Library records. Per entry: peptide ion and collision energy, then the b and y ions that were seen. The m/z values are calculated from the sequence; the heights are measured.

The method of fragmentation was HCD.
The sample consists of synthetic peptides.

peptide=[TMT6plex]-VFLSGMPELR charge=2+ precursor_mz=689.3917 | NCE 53
175.119	100	y1
288.203	64	y2
329.239	93	b1
417.246	2	y3
476.307	65	b2
514.298	13	y4
589.391	27	b3
645.339	2	y5
676.423	24	b4
702.360	4	y6
733.445	30	b5
789.392	4	y7
864.485	4	b6
902.476	1	y8
1049.545	1	y9

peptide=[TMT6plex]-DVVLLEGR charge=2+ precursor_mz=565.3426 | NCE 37
175.119	30	y1
232.140	100	y2
345.197	59	b1
361.183	6	y3
444.266	34	b2
474.267	8	y4
543.334	65	b3
587.351	12	y5
656.418	86	b4
686.420	16	y6
769.502	42	b5
785.488	32	y7
898.545	32	b6
955.566	9	b7

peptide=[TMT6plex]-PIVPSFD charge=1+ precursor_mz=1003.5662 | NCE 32
281.113	1	y2
327.223	2	b1
440.307	69	b2
465.198	5	y4
539.375	100	b3
564.266	2	y5
636.428	1	b4
723.460	4	b5
870.529	5	b6

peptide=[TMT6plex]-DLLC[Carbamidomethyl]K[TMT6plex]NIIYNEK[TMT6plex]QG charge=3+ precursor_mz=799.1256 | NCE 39
204.098	2	y2
345.197	84	b1
458.281	43	b2
544.831	17	b5^2
561.356	29	y3
571.365	26	b3
601.852	100	b6^2
658.394	42	b7^2
690.398	12	y4
714.936	25	b8^2
731.396	15	b4
796.468	7	b9^2
804.441	22	y5
853.489	8	b10^2
913.006	5	y11^2
918.010	4	b11^2
967.505	33	y6
969.548	3	y12^2
1026.090	6	y13^2
1080.589	20	y7
1088.654	4	b5
1160.669	3	b13^2
1193.673	4	y8
1202.697	11	b6
1307.716	4	y9
1315.781	4	b7

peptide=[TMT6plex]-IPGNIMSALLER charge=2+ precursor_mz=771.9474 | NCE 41
175.119	41	y1
304.162	4	y2
343.254	59	b1
417.246	5	y3
497.328	2	b3
530.330	4	y4
601.367	5	y5
611.371	17	b4
688.399	9	y6
724.456	12	b5
819.439	11	y7
855.496	4	b6
932.523	5	y8
942.528	5	b7
1013.565	8	b8
1046.566	5	y9
1103.588	10	y10
1126.649	3	b9
1200.641	100	y11

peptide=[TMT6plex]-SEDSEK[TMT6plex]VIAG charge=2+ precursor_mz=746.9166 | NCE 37
317.202	7	b1
446.245	14	b2
561.272	60	b3
567.806	55	b6^2
617.340	100	b7^2
648.304	9	b4
673.882	72	b8^2
709.401	32	b9^2
716.487	11	y5
777.346	26	b5
845.529	6	y6
932.561	32	y7
1047.588	13	y8
1176.631	7	y9

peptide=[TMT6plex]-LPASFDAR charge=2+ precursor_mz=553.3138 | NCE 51
175.119	54	y1
246.156	100	y2
343.254	29	b1
361.183	1	y3
440.307	3	b2
508.251	1	y4
511.344	8	b3
595.283	3	y5
598.376	6	b4
666.321	2	y6
763.373	6	y7